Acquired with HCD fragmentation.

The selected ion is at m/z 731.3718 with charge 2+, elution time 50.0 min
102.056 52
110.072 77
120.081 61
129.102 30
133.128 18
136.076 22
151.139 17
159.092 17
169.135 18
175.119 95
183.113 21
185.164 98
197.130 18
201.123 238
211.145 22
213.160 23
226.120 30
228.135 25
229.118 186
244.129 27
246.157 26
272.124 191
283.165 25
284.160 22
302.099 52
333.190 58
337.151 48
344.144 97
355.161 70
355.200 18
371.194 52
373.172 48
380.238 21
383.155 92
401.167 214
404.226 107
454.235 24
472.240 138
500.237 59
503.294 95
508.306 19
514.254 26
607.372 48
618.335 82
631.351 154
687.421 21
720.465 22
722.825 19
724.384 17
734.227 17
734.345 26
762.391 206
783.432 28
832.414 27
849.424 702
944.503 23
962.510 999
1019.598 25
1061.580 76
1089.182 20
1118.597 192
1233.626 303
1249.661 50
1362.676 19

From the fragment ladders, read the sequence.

The precursor's neutral mass is 1460.729 Da, given m/z 731.3718 and charge 2+.

y fragments, read from the C-terminus, starting with one water and one proton (19.018):
y1 175.119: +156.101 = R
y2 246.157: +71.038 = A
y3 333.190: +87.033 = S
y4 404.226: +71.036 = A
y5 503.294: +99.068 = V
y6 631.351: +128.057 = Q
y7 762.391: +131.040 = M
y8 849.424: +87.033 = S
y9 962.510: +113.086 = L/I
y10 1061.580: +99.070 = V
y11 1118.597: +57.017 = G
y12 1233.626: +115.029 = D
y13 1362.676: +129.050 = E
End of the y ladder to MH+: 99.06 = V

Series: b; read from: N-terminus; start: a proton (1.007):
b2 229.118: +228.111 = perhaps D + L/I, or E + V, or M + P (order unknown)
b3 344.144: +115.026 = D
b4 401.167: +57.023 = G
b5 500.237: +99.070 = V

Peptide matched to the spectrum: VEDGVLSMQVASAR, computed mass 1460.729 Da. The steps do not tell L from I, so the letters chosen there are not shown by the ladders.

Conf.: 99%
Fragment annotation: {"E immonium": 102.06, "y1": 175.12, "VL-28 internal": 185.16, "a2": 201.12, "VL internal": 213.16, "QV internal": 228.14, "b2": 229.12, "y2": 246.16, "DGV internal": 272.12, "EDG internal": 302.10, "y3": 333.19, "b3": 344.14, "a4": 373.17, "b4-18": 383.16, "b4": 401.17, "y4": 404.23, "a5": 472.24, "b5": 500.24, "y5": 503.29, "y6": 631.35, "y7": 762.39, "y8": 849.42, "y9-18": 944.50, "y9": 962.51, "y10": 1061.58, "y11": 1118.60, "y12": 1233.63, "y13": 1362.68}